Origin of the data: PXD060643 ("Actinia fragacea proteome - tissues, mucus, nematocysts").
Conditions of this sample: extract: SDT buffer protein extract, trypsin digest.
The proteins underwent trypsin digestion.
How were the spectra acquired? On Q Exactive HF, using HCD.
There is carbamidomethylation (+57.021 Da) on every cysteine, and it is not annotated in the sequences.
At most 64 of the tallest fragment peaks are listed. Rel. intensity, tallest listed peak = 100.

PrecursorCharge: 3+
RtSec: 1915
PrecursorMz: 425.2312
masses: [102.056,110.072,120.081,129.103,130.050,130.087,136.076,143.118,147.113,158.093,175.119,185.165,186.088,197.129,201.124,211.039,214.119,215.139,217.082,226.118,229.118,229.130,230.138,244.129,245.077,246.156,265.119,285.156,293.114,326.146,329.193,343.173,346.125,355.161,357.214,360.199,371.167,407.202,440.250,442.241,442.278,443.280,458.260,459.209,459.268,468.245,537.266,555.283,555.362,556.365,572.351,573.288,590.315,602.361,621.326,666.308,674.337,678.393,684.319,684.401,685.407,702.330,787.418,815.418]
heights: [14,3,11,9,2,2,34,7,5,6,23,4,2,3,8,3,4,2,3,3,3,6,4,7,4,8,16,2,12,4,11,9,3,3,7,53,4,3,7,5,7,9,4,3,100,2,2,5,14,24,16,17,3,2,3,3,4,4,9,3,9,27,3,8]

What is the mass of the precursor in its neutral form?
Using (m/z − 1.00728) × 3, the mass is 1272.672 Da.

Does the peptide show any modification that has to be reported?
The answer is no.

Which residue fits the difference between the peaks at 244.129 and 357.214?
The interval measures 113.085 and matches leucine or isoleucine (L/I), residue mass 113.084.

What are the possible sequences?
KDLTDEIVNAR
Match confidence: firm
Alternatives: none in contention

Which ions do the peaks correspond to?
Imm-E at 102.056 | y1-NH3 at 158.093 | y1 at 175.119 | int(NA) at 186.088 | int(LT-H2O) at 197.129 | int(DL-CO) at 201.124 | int(VN) at 214.119 | int(LT) at 215.139 | int(TD) at 217.082 | b2-H2O at 226.118 | int(DL) at 229.118 | y2-NH3 at 229.130 | y4^2 at 230.138 | b2 at 244.129 | int(DE) at 245.077 | y2 at 246.156 | int(VNA) at 285.156 | y3-NH3 at 343.173 | int(TDE) at 346.125 | b3 at 357.214 | y3 at 360.199 | b4-H2O at 440.250 | y4-NH3 at 442.241 | b4 at 458.260 | int(LTDE) at 459.209 | y4 at 459.268 | b5-H2O at 555.283 | y5 at 572.351 | b5 at 573.288 | a6 at 674.337 | b6-H2O at 684.319 | b6 at 702.330 | a7 at 787.418 | b7 at 815.418

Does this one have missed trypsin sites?
Cleavage did not occur after K1; the total is 1.

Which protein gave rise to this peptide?
Major antigen-like (LOC116302485, A0A6P8ILG1, Actinia tenebrosa), residues 2165 to 2175.

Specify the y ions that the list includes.
y1, y2, y3, y4 and y5.